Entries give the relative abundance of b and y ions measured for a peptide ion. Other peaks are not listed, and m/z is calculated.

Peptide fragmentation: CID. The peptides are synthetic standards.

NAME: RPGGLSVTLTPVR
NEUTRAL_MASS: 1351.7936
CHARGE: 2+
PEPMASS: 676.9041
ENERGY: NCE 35
Ion m/z	height (%)	Ion
254.16	7	b2
311.18	7	b3
371.24	21	y3
441.26	7	b9^2+
472.29	14	y4
491.79	7	b10^2+
540.31	14	b11^2+
568.32	14	b6
585.37	14	y5
589.85	7	b12^2+
598.85	21	y12^2+
667.39	79	b7
686.42	21	y6
768.44	14	b8
785.49	14	y7
872.52	21	y8
881.52	29	b9
982.57	93	b10
1042.63	7	y10
1099.65	21	y11
1178.69	71	b12
1196.70	100	y12

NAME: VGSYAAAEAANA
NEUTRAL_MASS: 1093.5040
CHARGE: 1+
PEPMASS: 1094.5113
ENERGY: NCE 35
Ion m/z	height (%)	Ion
475.21	2	y5
546.25	3	y6
549.27	4	b6
617.29	7	y7
620.30	12	b7
688.33	6	y8
749.35	28	b8
820.38	62	b9
851.39	1	y9
891.42	100	b10
938.42	2	y10
995.44	2	y11
1005.46	92	b11

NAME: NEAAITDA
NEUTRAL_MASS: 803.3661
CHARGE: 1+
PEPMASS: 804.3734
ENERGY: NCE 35
Ion m/z	height (%)	Ion
244.09	8	b2
306.13	3	y3
315.13	33	b3
386.17	68	b4
419.21	9	y4
490.25	10	y5
499.25	100	b5
561.29	13	y6
600.30	56	b6
690.33	1	y7
715.33	81	b7

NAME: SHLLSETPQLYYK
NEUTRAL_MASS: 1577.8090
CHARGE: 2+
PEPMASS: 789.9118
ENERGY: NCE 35
Ion m/z	height (%)	Ion
225.10	12	b2
310.18	10	y2
338.18	65	b3
433.22	2	b8^2+
451.27	30	b4
473.24	14	y3
521.27	4	y8^2+
538.30	14	b5
553.80	1	b10^2+
564.78	2	y9^2+
586.32	6	y4
621.32	2	y10^2+
635.33	4	b11^2+
667.34	22	b6
677.87	2	y11^2+
714.38	3	y5
716.86	4	b12^2+
746.40	13	y12^2+
768.39	35	b7
811.43	53	y6
912.48	42	y7
993.50	5	b9
1041.53	34	y8
1106.58	16	b10
1128.56	100	y9
1241.64	70	y10
1269.65	22	b11
1354.73	55	y11
1432.71	8	b12

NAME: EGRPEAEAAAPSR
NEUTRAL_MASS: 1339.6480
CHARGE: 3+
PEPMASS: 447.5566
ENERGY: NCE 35
Ion m/z	height (%)	Ion
180.11	8	y3^2+
215.62	7	y4^2+
251.14	6	y5^2+
262.15	3	y2
286.66	14	y6^2+
351.18	2	y7^2+
359.20	100	y3
385.18	9	b7^2+
386.70	1	y8^2+
420.70	41	b8^2+
430.24	52	y4
456.21	30	b9^2+
491.73	48	b10^2+
501.28	39	y5
569.27	1	b5
572.32	13	y6
640.30	3	b6
769.35	6	b7
840.38	4	b8
911.42	2	b9

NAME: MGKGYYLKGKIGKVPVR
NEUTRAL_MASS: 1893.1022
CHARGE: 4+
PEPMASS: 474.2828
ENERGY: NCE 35
Ion m/z	height (%)	Ion
175.12	3	y1
186.12	7	y3^2+
274.19	1	y2
299.71	2	y5^2+
328.22	1	y6^2+
361.24	2	y10^3+
371.24	31	y3
376.21	2	b10^3+
384.76	2	y7^2+
398.94	3	y11^3+
407.20	1	b7^2+
448.81	1	y8^2+
453.29	5	y12^3+
470.31	1	y4
477.32	2	y9^2+
499.76	5	b9^2+
508.63	37	b14^3+
526.66	10	y14^3+
537.25	2	b5
541.36	17	y10^2+
563.81	4	b10^2+
569.35	19	y15^3+
574.00	4	b16^3+
588.36	100	y16^3+
597.91	4	y11^2+
598.40	4	y5
620.35	3	b11^2+
648.86	2	b12^2+
655.42	5	y6
679.44	3	y12^2+
700.31	4	b6
712.91	5	b13^2+
760.97	1	y13^2+
762.44	2	b14^2+
768.51	2	y7
789.48	10	y14^2+
813.40	4	b7

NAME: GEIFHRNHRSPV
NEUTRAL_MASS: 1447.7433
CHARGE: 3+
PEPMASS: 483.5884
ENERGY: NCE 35
Ion m/z	height (%)	Ion
187.07	6	b2
215.14	2	y2
298.17	1	y5^2+
300.16	4	b3
370.70	2	b6^2+
427.72	2	b7^2+
433.24	14	y7^2+
458.27	9	y4
496.25	1	b8^2+
501.77	42	y8^2+
574.30	3	b9^2+
575.30	100	y9^2+
584.28	3	b5
595.33	3	y5
617.81	2	b10^2+
631.85	86	y10^2+
709.37	2	y6

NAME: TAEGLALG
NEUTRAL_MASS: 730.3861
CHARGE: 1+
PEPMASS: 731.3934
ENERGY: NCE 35
Ion m/z	height (%)	Ion
373.24	1	y4
430.27	2	y5
472.24	12	b5
543.28	39	b6
559.31	8	y6
656.36	100	b7

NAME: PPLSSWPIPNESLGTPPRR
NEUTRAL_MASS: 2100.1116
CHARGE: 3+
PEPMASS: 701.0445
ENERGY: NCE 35
Ion m/z	height (%)	Ion
263.17	4	y4^2+
308.20	5	b3
331.22	1	y2
342.20	4	y6^2+
395.23	4	b4
398.74	1	y7^2+
428.27	4	y3
442.26	11	y8^2+
482.26	3	b5
506.78	5	y9^2+
525.33	8	y4
563.80	3	y10^2+
612.33	23	y11^2+
626.37	5	y5
668.34	43	b6
683.39	31	y6
717.40	100	y13^2+
765.39	3	b7
796.48	1	y7
810.44	31	y14^2+
853.95	29	y15^2+
878.48	21	b8
883.51	3	y8
897.47	72	y16^2+
954.01	38	y17^2+
964.01	12	b18^2+
1002.54	43	y18^2+
1012.55	1	y9
1218.62	4	b11

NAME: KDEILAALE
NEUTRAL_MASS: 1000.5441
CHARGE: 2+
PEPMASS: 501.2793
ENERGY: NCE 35
Ion m/z	height (%)	Ion
148.06	30	y1
244.13	7	b2
261.14	47	y2
300.17	3	b5^2+
332.18	10	y3
335.69	7	b6^2+
371.21	23	b7^2+
373.17	12	b3
403.22	13	y4
427.75	97	b8^2+
486.26	47	b4
516.30	7	y5
599.34	15	b5
629.39	12	y6
670.38	27	b6
741.41	68	b7
758.43	13	y7
854.50	100	b8
873.46	15	y8